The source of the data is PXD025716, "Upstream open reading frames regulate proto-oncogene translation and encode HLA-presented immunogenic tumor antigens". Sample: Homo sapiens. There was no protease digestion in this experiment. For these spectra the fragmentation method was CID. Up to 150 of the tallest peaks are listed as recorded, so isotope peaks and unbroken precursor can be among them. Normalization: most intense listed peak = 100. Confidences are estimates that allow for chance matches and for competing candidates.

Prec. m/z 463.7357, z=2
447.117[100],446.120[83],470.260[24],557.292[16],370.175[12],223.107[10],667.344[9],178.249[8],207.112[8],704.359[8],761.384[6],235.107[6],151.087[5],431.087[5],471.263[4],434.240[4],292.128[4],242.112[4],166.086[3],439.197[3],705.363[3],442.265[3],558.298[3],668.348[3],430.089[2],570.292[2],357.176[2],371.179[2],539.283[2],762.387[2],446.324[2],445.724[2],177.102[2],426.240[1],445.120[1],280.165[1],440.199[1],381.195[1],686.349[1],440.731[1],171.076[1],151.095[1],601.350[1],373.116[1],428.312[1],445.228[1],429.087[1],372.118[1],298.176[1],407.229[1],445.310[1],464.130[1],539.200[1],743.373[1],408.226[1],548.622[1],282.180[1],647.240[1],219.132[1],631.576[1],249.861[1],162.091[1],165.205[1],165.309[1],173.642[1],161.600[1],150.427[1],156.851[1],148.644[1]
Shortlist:
1. STAPISFGF [confident]
Formula: C44H63N9O13; Precursor mass error: +2.5 ppm; Intensity explained: 35%; Backbone bonds with an ion: 6 of 8; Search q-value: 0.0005; Protein: G-patch domain and KOW motifs-containing protein (GPKOW, Q92917); Observed mass: 925.457 Da; Order taken from the database: S1-A3
Fragment matches: [(166.086, "y1"), (223.107, "y2"), (370.175, "y3"), (570.292, "y5"), (667.344, "y6"), (357.176, "b4"), (470.260, "b5"), (557.292, "b6"), (704.359, "b7"), (761.384, "b8"), (439.197, "y4-H2O"), (171.076, "b2-H2O"), (242.112, "b3-H2O"), (539.283, "b6-H2O"), (686.349, "b7-H2O"), (743.373, "b8-H2O"), (442.265, "a5"), (280.165, "internal-PIS-H2O"), (282.180, "internal-API"), (292.128, "internal-SFG"), (298.176, "internal-PIS"), (371.179, "y3 iso1"), (440.199, "y4-H2O iso1"), (471.263, "b5 iso1"), (558.298, "b6 iso1"), (668.348, "y6 iso1"), (705.363, "b7 iso1"), (762.387, "b8 iso1")]